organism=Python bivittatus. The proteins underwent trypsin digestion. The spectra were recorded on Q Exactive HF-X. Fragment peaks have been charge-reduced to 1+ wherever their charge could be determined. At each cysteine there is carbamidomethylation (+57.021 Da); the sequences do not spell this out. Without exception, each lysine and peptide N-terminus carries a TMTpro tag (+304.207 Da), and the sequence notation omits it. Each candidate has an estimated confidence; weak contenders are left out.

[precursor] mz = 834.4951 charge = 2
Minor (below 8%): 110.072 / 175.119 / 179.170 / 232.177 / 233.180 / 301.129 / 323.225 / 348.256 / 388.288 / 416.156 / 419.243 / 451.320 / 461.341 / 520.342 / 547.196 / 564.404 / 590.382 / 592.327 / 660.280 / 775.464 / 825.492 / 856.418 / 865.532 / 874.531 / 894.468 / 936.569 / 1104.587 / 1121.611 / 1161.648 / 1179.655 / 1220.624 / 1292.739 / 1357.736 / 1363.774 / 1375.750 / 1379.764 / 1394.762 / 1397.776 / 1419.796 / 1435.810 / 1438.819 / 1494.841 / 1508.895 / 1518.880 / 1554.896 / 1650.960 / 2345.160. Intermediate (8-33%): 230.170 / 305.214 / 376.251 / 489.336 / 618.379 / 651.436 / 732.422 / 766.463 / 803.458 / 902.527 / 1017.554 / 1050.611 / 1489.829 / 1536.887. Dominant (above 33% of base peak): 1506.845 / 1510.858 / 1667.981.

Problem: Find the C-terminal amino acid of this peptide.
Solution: L/I, leucine or isoleucine.

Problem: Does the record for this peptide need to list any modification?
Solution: Yes. Reportable: deamidation on N7.

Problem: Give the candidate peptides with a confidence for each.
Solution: ALENAVN[+0.9840]SKI
Assignment confidence: high

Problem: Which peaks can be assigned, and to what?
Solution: p (1667.98) | y3 (651.44) | b7 (1017.55) | b1 (376.25) | b5 (803.46) | y4 (766.46) | b6 (902.53) | b3 (618.38) | b4 (732.42) | intact tag (305.21) | b2 (489.34) | b9 (1536.89) | y7 (1050.61) | y5 (865.53) | y9 (1292.74) | y2 (564.40) | y6 (936.57) | y8 (1179.66) | a1 (348.26) | b8 (1104.59) | a9 (1508.90) | a5 (775.46) | p-18^2 (825.49) | a3 (590.38) | a2 (461.34) | y8-18 (1161.65) | b9-18 (1518.88) | a6 (874.53)

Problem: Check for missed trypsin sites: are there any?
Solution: Yes: after K9 (1 in all).

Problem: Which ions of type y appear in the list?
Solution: y2, y3, y4, y5, y6, y7, y8 and y9.

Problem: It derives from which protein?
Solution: NADH dehydrogenase [ubiquinone] 1 alpha subcomplex subunit 2 (NDUFA2, A0A9F5J3Q8), residues 93 to 102.

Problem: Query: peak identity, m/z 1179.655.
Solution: That's y8 at m/z 1179.655, in other words the last 8 residues (ENAVNSKI), charge 1+.